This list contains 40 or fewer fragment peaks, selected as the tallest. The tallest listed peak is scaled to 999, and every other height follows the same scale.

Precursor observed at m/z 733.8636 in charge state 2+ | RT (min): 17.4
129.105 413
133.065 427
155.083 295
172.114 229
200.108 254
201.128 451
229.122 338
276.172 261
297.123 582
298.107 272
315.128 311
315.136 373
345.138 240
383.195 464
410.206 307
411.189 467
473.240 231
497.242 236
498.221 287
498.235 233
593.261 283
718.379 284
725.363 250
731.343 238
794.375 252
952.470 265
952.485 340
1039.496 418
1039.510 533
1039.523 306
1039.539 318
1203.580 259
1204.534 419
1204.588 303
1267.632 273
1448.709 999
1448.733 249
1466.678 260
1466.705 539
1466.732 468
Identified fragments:
133.065 → y1
718.379 → y6
952.470 → y8
1039.510 → y9
1267.632 → y11
200.108 → b2
315.128 → b3
229.122 → y2-NH3
297.123 → b3-H2O
298.107 → b3-NH3
410.206 → b4-H2O
411.189 → b4-NH3
497.242 → b5-H2O
498.221 → b5-NH3
731.343 → b7-H2O
1203.580 → b11-H2O
1204.534 → b11-NH3
172.114 → a2
725.363 → prec-NH3^2+
1466.732 → prec
201.128 → internal LS
276.172 → internal FK
345.138 → internal SQE
473.240 → internal KSQE
1204.588 → b11-H2O isotope
Putative peptide: QADLSSFKSQELN
Estimated probability: 99%
Modified residues: none; Explained intensity: 59%; Bonds covered: 6 of 12; Protein match: Low affinity immunoglobulin epsilon Fc receptor (FCER2, P06734); Location: 117-129; Species: Homo sapiens

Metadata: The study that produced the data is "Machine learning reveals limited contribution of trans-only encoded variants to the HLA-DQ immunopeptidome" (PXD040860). The sample originates from Homo sapiens. The spectra come from peptides that were not subjected to protease digestion. The instrument used was TripleTOF 5600.